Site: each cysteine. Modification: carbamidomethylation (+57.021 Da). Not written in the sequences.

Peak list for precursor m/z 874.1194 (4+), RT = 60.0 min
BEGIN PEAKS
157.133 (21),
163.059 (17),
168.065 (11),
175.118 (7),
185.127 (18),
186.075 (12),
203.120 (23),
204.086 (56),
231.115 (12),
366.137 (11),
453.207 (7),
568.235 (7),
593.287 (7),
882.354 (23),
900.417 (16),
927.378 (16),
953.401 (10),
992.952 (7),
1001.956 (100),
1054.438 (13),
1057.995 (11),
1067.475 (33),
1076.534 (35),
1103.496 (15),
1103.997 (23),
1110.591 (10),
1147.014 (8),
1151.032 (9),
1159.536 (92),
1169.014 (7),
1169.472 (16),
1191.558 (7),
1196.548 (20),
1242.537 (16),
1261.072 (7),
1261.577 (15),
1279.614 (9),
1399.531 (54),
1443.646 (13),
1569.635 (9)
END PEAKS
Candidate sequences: {"ALMPFDSLHDDPCLLTN(HexNAc2Hex6)R": "90%"}
Modified residues: an N-glycan of composition HexNAc2Hex6 on N17 | Formula: C143H229N27O69S2 | Share of listed intensity explained: 37% | Cleavages seen: 4 of 17 | Species: Mus musculus | Order not fixed by the main ion series: A1-L2, P4-D11, P12-N17
Explained peaks: Y1^2+ 1159.536 | HexNAc oxonium 204.086 | a2 157.133 | b2 185.127 | b11 1242.537 | y15^2+ 900.417 | Y2^2+ iso1 1261.577 | HexNAc-H2O oxonium 186.075 | HexNAc-2H2O oxonium 168.065 | HexHexNAc oxonium 366.137 | Y0^2+ 1057.995 | Y2^2+ 1261.072 | y1 175.118 | int. DSLH 453.207

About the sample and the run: Organism(s): Mus musculus. GST-Rac1-G15A pull-down on glutathione beads from fMLP-treated neutrophils; short SDS-PAGE, in-gel trypsin digestion, high-pH reversed-phase fractionation into four fractions (Oasis HLB tips); nanoLC-MS/MS on Orbitrap with FAIMS-Pro. Recorded for this sample: material: neutrophils; treatment: fMLP; bait GST-Rac1-G15A; extract: GST-Rac1-G15A pull-down, high-pH reversed-phase fractions. Proteins were digested with trypsin. Fragment spectra were generated by HCD and measured on Orbitrap Fusion Lumos.